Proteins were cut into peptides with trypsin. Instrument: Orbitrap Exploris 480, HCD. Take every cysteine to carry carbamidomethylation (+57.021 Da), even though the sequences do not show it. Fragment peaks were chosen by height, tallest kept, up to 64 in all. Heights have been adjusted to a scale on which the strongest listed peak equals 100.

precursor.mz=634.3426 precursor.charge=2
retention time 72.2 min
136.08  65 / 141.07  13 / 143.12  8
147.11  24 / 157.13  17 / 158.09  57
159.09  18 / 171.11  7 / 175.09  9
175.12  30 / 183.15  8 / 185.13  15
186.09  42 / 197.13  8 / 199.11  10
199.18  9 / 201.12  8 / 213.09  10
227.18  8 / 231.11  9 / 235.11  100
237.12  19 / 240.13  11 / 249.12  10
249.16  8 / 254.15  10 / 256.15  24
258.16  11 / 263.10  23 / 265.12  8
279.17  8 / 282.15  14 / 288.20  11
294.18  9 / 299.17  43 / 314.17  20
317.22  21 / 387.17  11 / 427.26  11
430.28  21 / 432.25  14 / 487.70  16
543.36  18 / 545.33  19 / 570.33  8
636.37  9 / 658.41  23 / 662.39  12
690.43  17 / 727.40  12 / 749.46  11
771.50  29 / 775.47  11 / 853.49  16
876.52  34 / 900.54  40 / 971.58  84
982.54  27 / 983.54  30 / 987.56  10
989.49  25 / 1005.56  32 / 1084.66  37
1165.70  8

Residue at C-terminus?
Arginine, written R.

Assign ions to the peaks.
136.08 Y immonium, 158.09 y1-NH3, 159.09 W immonium, 175.12 y1, 258.16 a2, 288.20 y2, 430.28 y4, 543.36 y5, 690.43 y6, 853.49 y7, 982.54 y8, 983.54 y8 isotope

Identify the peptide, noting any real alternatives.
WVEYFIAALR
Conf.: confident
Runners-up: -

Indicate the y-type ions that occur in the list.
y1, y2, y4, y5, y6, y7 and y8.